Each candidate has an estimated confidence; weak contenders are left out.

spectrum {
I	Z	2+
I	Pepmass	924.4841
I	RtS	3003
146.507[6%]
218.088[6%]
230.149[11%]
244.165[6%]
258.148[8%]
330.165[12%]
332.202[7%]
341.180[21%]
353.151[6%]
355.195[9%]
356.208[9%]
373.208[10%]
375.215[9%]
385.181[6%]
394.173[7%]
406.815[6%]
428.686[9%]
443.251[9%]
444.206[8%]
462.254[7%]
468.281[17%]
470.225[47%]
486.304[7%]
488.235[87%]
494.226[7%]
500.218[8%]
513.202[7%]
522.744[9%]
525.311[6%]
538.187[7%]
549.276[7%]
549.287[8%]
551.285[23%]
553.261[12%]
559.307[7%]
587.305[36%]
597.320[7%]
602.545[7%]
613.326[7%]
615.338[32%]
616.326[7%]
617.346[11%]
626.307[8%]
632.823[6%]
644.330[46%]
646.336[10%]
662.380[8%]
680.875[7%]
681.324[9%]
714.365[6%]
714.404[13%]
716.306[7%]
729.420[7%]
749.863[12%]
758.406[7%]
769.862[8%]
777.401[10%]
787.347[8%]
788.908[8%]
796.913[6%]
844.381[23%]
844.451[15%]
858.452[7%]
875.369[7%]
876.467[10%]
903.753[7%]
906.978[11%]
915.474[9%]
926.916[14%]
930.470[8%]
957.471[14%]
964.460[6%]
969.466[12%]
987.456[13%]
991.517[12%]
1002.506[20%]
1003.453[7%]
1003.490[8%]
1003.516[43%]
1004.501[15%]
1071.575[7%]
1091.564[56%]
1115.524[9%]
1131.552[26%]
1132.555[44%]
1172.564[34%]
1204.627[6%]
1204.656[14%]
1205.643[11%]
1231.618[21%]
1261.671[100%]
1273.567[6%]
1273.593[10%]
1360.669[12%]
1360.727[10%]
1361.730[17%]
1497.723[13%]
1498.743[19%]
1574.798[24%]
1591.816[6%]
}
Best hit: [+57.0215]-ISTEVGITNVDLSTVDK (confidence 0.75)
Matched peaks: 230.149 (a2), 258.148 (b2), 330.165 (internal TEV), 341.180 (b3-H2O), 462.254 (y4), 470.225 (b4-H2O), 488.235 (b4), 549.287 (y5), 559.307 (a5), 587.305 (b5), 626.307 (b6-H2O), 644.330 (b6), 662.380 (y6), 680.875 (y13^2), 777.401 (y7), 858.452 (b8), 876.467 (y8), 915.474 (prec-H2O^2), 1071.575 (b10), 1091.564 (y10), 1204.656 (y11), 1261.671 (y12), 1360.727 (y13)

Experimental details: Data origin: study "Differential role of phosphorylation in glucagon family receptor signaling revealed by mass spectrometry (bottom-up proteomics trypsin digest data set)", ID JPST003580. Source organism: Homo sapiens. Sample details: strain: FreeStyle 293-F; material: cells; treatment: glucagon (1-29); dose: 1 µM; time: 10 min. Proteolysis was carried out with trypsin.